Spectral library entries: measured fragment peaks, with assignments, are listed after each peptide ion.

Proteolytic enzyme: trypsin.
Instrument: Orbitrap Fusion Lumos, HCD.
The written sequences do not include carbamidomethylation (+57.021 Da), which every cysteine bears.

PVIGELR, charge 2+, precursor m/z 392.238
86.096 | 53 imm(L/I)
112.086 | 16 imm(R-NH3)
115.086 | 12
116.070 | 14
120.080 | 13
129.102 | 13
135.283 | 11
156.112 | 33
158.092 | 62 y1-NH3
169.133 | 907 a2
171.112 | 43 internal IG
175.118 | 265 y1
183.149 | 11
185.164 | 50 internal VI-CO
187.070 | 31 internal GE
197.127 | 262 b2
199.107 | 15
201.101 | 24
213.158 | 28 internal VI
215.138 | 17
222.046 | 11
228.170 | 12
254.147 | 12
255.313 | 11
271.175 | 182 y2-NH3
272.159 | 21
288.202 | 504 y2
300.154 | 172 internal IGE
311.167 | 10
326.714 | 11
367.232 | 15 b4
399.222 | 33 internal VIGE
413.238 | 30 internal IGEL
417.242 | 16 y3
439.226 | 28
457.238 | 79 y4-NH3
474.264 | 335 y4
502.958 | 11
538.774 | 17
569.338 | 16 y5-H2O
570.321 | 69 y5-NH3
587.348 | 1000 y5
669.392 | 23 y6-NH3
686.415 | 511 y6
734.381 | 14
How sure: very high, 99%

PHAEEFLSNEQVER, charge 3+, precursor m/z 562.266
147.112 | 50
153.332 | 31
163.800 | 33
166.060 | 50
175.118 | 245 y1
181.078 | 32
189.420 | 35
200.420 | 35
201.085 | 48 internal AE
201.122 | 42 internal LS
202.102 | 37
204.104 | 38
207.123 | 73 a2
209.102 | 53 internal HA
235.118 | 411 b2
240.097 | 43
243.305 | 41
244.164 | 52
287.135 | 54 y2-NH3
303.197 | 38
304.160 | 262 y2
306.154 | 56 b3
342.161 | 59
403.228 | 309 y3
407.201 | 49 a4
435.196 | 164 b4
442.155 | 45
456.215 | 49 b8^2
456.249 | 62
467.186 | 49 internal HAEE
480.271 | 49
485.941 | 113
486.276 | 133
513.277 | 70 y4-H2O
514.258 | 103 y4-NH3
531.286 | 420 y4
536.245 | 50 a5
546.224 | 62 b5-H2O
556.641 | 58
564.239 | 530 b5
570.305 | 67
613.325 | 52
642.317 | 122 y5-H2O
655.354 | 47
660.328 | 360 y5
670.315 | 93
683.312 | 280 a6
693.295 | 81 b6-H2O
711.306 | 1000 b6
757.342 | 111 y6-NH3
774.370 | 432 y6
796.396 | 73 a7
824.390 | 146 b7
826.369 | 85
843.395 | 86 y7-H2O
844.375 | 389 y7-NH3
854.598 | 46
861.401 | 667 y7
893.409 | 44 b8-H2O
911.416 | 95 b8
939.437 | 46
974.481 | 44 y8
975.495 | 45
1250.265 | 51
How sure: very high, 99%